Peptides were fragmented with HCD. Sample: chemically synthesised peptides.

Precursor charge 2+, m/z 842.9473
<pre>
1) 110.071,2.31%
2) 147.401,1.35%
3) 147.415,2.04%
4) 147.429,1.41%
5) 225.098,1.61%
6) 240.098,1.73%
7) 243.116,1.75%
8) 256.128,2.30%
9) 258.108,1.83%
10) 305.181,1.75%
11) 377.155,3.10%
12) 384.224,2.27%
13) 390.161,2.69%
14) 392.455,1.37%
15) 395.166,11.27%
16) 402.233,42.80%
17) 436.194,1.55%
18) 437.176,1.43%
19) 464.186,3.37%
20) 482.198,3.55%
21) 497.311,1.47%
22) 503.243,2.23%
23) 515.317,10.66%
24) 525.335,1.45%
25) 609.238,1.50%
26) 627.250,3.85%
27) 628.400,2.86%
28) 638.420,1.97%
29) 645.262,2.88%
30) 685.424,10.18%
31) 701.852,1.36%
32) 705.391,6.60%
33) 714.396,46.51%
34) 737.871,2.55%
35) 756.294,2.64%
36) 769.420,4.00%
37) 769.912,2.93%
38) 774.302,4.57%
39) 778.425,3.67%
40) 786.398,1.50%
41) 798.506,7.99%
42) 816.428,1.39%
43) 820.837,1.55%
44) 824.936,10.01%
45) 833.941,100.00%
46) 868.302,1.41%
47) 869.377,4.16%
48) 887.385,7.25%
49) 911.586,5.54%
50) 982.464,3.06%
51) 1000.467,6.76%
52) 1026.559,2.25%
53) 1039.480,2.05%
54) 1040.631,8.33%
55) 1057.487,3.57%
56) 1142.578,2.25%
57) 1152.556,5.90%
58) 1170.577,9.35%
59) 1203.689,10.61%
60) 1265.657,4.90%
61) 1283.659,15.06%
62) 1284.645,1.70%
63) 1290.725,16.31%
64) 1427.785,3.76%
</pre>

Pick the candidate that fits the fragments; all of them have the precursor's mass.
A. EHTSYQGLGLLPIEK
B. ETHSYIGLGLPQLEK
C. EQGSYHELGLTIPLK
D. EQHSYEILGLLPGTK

Choice D (EQHSYEILGLLPGTK).

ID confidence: high, 99%
Peak assignments: precursor-H2O²⁺ = 833.941; y13²⁺ = 714.396; y4 = 402.233; y12 = 1290.725; b11 = 1283.659; b3 = 395.166; y5 = 515.317; y11 = 1203.689; y7 = 685.424; b10 = 1170.577; y10 = 1040.631; y8 = 798.506; b7 = 887.385; b8 = 1000.467; y13-H2O²⁺ = 705.391; b10-H2O = 1152.556; y9 = 911.586; b11-H2O = 1265.657; b6 = 774.302; b7-H2O = 869.377; y14-H2O²⁺ = 769.420; b5-H2O = 627.250; y13 = 1427.785; y14²⁺ = 778.425; b9 = 1057.487; b4 = 482.198; b4-H2O = 464.186; b3-H2O = 377.155; b8-H2O = 982.464; y14-NH3²⁺ = 769.912; b5 = 645.262; y6 = 628.400; b6-H2O = 756.294; imm. H = 110.071; int. PGT = 256.128; y4-H2O = 384.224; a10 = 1142.578; b9-H2O = 1039.480; b2 = 258.108; y3 = 305.181; b2-H2O = 240.098; int. HS = 225.098; y5-H2O = 497.311